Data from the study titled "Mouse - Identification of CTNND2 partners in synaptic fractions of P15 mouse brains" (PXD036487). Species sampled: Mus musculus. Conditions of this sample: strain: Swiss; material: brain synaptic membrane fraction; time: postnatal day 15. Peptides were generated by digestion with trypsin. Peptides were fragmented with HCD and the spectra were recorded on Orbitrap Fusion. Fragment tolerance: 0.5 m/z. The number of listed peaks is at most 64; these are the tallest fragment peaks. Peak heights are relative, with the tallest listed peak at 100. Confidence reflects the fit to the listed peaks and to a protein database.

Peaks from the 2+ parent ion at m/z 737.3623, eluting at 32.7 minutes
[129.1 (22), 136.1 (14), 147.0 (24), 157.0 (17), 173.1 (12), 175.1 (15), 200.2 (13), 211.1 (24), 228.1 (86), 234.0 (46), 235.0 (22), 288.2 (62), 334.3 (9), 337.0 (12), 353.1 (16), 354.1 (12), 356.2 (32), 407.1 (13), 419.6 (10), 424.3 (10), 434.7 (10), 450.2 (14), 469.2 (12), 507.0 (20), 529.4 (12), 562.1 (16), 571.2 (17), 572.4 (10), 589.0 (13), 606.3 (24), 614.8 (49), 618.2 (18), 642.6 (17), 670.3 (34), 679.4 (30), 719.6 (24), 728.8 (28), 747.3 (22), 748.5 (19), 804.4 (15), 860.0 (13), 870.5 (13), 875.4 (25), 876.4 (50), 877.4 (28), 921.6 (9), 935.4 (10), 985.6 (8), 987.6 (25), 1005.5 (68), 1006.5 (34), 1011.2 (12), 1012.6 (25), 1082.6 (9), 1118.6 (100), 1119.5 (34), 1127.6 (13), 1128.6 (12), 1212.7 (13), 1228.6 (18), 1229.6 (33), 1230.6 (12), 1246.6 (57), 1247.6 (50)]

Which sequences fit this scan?
VQQLEEENTDLR [0.99]

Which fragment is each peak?
mz,ion
175.1,y1
200.2,a2
211.1,b2-NH3
228.1,b2
288.2,y2
356.2,b3
469.2,b4
618.2,y5
747.3,y6
876.4,y7
877.4,y7 M+1
1005.5,y8
1006.5,y8 M+1
1118.6,y9
1119.5,y9 M+1
1229.6,y10-NH3
1230.6,y10-NH3 M+1
1246.6,y10
1247.6,y10 M+1

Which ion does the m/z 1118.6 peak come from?
Ion y9 is the peak at m/z 1118.6: the last 9 residues (LEEENTDLR), charge 1+.